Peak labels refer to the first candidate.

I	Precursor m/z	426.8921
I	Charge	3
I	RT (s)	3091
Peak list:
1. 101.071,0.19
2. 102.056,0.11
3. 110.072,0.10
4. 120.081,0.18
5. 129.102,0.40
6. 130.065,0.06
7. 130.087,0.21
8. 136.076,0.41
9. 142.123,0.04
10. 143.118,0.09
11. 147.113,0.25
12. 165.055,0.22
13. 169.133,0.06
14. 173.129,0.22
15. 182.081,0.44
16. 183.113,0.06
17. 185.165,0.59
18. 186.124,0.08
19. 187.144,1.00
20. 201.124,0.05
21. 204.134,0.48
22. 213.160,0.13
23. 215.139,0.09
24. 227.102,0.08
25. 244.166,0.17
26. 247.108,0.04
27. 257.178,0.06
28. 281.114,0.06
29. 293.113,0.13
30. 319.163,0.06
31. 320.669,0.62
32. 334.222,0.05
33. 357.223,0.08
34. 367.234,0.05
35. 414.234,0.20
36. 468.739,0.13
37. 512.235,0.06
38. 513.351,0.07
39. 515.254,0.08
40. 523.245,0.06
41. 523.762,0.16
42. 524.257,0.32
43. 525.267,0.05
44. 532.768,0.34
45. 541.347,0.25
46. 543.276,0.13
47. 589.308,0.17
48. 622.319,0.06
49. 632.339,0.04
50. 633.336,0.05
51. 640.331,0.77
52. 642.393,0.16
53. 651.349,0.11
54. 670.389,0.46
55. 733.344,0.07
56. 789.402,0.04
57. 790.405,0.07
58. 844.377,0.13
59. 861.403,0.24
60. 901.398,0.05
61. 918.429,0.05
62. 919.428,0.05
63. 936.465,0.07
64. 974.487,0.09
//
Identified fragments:
Q immonium: 101.071
F immonium: 120.081
y1-H2O+: 129.102
y1-NH3+: 130.087
y1+: 147.113
y2-H2O+: 186.124
a2+: 187.144
y2+: 204.134
b2+: 215.139
y3+: 319.163
y7++: 468.739
y8-NH3++: 524.257
y8++: 532.768
y9++: 589.308
y6+: 789.402
y7+: 936.465
Hits:
#1 TLQFRQWN(+0.98)GK: 99%
Error: +2.2 ppm; Matched intensity: 35%; Bond coverage: 7 of 9; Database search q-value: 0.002; From protein: Apoptosis-inducing factor 1, mitochondrial (Aifm1, Q9Z0X1); Position in protein: 189-198; Taxon: Mus musculus

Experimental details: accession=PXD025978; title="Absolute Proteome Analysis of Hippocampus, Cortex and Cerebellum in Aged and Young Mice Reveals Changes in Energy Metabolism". The sample comes from Mus musculus. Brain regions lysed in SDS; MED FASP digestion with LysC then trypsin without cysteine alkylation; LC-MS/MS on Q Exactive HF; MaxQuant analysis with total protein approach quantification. Peptides were generated by digestion with trypsin. Run on Q Exactive HF, fragmented with HCD.